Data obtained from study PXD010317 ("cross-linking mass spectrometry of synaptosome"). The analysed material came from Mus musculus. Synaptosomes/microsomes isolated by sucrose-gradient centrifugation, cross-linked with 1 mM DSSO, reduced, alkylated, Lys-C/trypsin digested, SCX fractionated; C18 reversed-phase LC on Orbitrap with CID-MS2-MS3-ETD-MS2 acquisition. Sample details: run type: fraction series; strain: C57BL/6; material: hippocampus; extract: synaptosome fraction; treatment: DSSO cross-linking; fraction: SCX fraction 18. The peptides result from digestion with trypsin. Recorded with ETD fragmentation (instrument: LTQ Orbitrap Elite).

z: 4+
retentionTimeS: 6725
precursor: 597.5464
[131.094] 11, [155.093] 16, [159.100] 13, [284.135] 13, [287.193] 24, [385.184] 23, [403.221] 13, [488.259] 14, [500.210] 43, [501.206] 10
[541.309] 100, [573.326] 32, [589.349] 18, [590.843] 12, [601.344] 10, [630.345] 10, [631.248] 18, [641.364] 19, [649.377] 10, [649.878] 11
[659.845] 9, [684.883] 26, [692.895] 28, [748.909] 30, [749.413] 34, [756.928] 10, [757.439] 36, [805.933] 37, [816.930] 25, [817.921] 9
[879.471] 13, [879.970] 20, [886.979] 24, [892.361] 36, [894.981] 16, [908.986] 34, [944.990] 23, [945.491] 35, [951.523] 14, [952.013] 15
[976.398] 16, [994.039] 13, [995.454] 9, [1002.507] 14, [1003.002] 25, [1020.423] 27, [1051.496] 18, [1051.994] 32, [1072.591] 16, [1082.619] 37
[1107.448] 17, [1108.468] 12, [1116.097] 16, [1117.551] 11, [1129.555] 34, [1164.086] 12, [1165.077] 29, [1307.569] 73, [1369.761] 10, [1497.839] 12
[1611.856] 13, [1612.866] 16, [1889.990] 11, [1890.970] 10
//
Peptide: HETDMFNQSTVEPVDQLLRK, 99%
Molecular formula: C102H163N29O35S; Precursor mass error: -0.9 ppm; Intensity explained: 60%; From protein: Growth arrest-specific protein 7 (Gas7, Q60780); Position in protein: 376-395; Taxon: Mus musculus; Precursor neutral mass: 2386.156 Da
Assigned peaks:
131.09 → z1
155.09 → c1
284.14 → c2
287.19 → z2
385.18 → c3
500.21 → c4
541.31 → z9++
590.84 → z10++
631.25 → c5
641.36 → z11++
684.88 → z12++
748.91 → z13++
749.41 → z13++ isotope
805.93 → z14++
879.47 → z15++
879.97 → z15++ isotope
892.36 → c7
944.99 → z16++
945.49 → z16++ isotope
1002.51 → z17++
1003.00 → z17++ isotope
1020.42 → c8
1051.50 → c18++
1051.99 → c18++ isotope
1082.62 → z9+H
1107.45 → c9
1117.55 → z19++
1129.56 → c19++
1307.57 → c11
1369.76 → z12+H